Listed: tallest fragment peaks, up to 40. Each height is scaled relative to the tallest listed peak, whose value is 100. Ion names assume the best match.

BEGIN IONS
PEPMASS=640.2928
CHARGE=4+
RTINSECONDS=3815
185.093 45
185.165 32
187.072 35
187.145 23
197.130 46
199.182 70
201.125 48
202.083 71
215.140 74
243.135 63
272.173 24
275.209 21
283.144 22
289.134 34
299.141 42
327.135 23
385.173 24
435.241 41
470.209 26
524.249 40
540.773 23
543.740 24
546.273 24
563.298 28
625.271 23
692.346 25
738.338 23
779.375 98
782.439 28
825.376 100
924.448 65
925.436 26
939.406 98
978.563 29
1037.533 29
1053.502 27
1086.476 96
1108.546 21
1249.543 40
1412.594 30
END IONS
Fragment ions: int. SP = 185.093; int. GE = 187.072; b2 = 202.083; y2 = 275.209; int. C(+57.02)K = 289.134; b3 = 299.141; int. YY = 327.135; int. PSAE = 385.173; y3 = 435.241; y7++ = 470.209; b10++ = 524.249; y8++ = 543.740; y4-NH3 = 546.273; y4 = 563.298; y9++ = 625.271; y5 = 692.346; y6 = 779.375; y7 = 939.406; y8 = 1086.476; y9 = 1249.543; y10 = 1412.594
Suggested sequence: NSPSAEFKGEVYYFC(+57.02)SEQC(+57.02)KK (prob. 0.99)
Modifications: carbamidomethylation on C15 and carbamidomethylation on C19 | Chemical formula: C112H164N28O37S2 | Calculated monoisotopic mass: 2557.1254 Da | Intensity explained: 53% | Protein match: Copper-transporting P-type ATPase (actP, Q1Q2X0) | Residues: 70-90 | Protein's organism: Kuenenia stuttgartiensis | Precursor neutral mass: 2557.142 Da | Order not shown by the fragments: N1-S2, S4-E10

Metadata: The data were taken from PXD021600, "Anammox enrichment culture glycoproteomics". Organisms in this study: Candidatus Kuenenia stuttgartensis and Candidatus Brocadia sapporoensis. Sample conditions: material: enrichment culture biomass. The enzyme used for digestion was trypsin. Which instrument and fragmentation? Q Exactive and HCD.